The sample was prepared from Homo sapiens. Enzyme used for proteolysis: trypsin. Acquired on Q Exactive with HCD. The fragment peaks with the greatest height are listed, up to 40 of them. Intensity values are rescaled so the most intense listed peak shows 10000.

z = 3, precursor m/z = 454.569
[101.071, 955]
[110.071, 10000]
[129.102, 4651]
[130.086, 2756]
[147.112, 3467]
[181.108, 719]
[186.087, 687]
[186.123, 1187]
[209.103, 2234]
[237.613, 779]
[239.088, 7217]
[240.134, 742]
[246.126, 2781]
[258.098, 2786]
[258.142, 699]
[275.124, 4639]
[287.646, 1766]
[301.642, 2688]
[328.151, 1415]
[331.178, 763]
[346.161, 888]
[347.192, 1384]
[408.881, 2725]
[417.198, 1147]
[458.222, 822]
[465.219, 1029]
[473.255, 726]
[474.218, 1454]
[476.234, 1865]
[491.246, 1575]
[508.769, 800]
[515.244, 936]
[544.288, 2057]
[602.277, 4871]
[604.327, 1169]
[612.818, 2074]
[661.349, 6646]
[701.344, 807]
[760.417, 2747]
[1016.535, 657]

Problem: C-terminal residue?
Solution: Lysine (K)

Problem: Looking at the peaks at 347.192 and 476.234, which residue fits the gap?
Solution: The step is 129.042; glutamate (E) has residue mass 129.043 and matches it.

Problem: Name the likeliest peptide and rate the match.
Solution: HHAAGQVGKEAEK, very strong

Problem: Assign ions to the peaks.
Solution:
* 101.071 = Imm-Q
* 110.071 = Imm-H
* 129.102 = y1-H2O
* 130.086 = y1-NH3
* 147.112 = y1
* 186.087 = int GQ
* 186.123 = int GK
* 209.103 = b4 2+
* 237.613 = b5 2+
* 258.142 = y2-H2O
* 275.124 = b2
* 301.642 = b6 2+
* 328.151 = b3-H2O
* 331.178 = y6 2+
* 346.161 = b3
* 347.192 = y3
* 408.881 = y12 3+
* 417.198 = b4
* 458.222 = y4-H2O
* 473.255 = y9 2+
* 474.218 = b5
* 476.234 = y4
* 508.769 = y10 2+
* 544.288 = y11 2+
* 602.277 = b6
* 604.327 = y5
* 612.818 = y12 2+
* 661.349 = y6
* 701.344 = b7
* 760.417 = y7
* 1016.535 = y10